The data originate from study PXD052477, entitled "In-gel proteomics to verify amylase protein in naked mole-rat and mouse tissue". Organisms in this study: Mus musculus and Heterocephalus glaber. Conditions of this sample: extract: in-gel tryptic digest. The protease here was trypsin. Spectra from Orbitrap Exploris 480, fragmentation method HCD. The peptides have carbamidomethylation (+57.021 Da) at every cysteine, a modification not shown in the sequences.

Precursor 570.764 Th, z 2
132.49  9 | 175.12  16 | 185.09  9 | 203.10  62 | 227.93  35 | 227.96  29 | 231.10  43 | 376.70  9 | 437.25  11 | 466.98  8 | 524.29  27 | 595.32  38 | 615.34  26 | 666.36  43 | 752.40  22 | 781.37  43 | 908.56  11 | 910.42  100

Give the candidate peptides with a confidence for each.
TEEDAASYVR
Estimated confidence: 99%

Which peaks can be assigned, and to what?
| m/z | ion |
|---|---|
| 175.12 | y1 |
| 203.10 | a2 |
| 231.10 | b2 |
| 437.25 | y3 |
| 524.29 | y4 |
| 595.32 | y5 |
| 666.36 | y6 |
| 910.42 | y8 |

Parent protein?
cAMP-dependent protein kinase type I-alpha regulatory subunit (Prkar1a, Q9DBC7, Mus musculus), residues 106 to 115; the same sequence is also encoded elsewhere (other genes: 1).

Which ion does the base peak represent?
Assignment for m/z 910.42: y8, i.e. the last 8 residues (EDAASYVR), charge 1+.